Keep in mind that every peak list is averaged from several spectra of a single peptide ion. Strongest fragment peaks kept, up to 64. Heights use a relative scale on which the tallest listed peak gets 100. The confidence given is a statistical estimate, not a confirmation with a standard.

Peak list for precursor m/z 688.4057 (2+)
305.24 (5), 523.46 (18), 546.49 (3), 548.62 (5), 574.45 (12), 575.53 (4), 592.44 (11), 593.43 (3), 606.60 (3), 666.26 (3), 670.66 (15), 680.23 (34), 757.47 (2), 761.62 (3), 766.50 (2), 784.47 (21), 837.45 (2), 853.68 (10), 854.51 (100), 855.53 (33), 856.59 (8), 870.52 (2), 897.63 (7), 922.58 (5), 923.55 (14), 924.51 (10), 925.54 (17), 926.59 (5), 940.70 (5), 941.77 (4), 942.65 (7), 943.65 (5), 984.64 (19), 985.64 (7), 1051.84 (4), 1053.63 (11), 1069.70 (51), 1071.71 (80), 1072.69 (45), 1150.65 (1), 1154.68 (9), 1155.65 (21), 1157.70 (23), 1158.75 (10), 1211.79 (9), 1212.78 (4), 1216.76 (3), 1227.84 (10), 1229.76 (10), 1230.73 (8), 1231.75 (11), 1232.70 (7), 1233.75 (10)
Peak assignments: 574.45 b3-H2O | 575.53 b3-H2O isotope | 592.44 b3 | 593.43 b3 isotope | 766.50 y4-H2O | 784.47 y4 | 837.45 b5-NH3 | 854.51 b5 | 855.53 b5 isotope | 897.63 y5 | 925.54 b6 | 926.59 b6 isotope | 984.64 y6 | 985.64 y6 isotope
Likeliest peptide: [iTRAQ8plex]-SSIFDAK[iTRAQ8plex] (confident)
Mods: an iTRAQ 8-plex tag on the N-terminus and an iTRAQ 8-plex tag on K7 | Elemental formula: C48[13C]14H102N14[15N]2O18 | Monoisotopic mass: 1374.7968 Da | Share of listed intensity explained: 33% | Backbone bonds with an ion: 5 of 6 | Order not shown by the fragments: F4-D5

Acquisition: The sample was taken from Arabidopsis thaliana. Dissociation method: CID. Fragment m/z values are accurate only to about 0.5.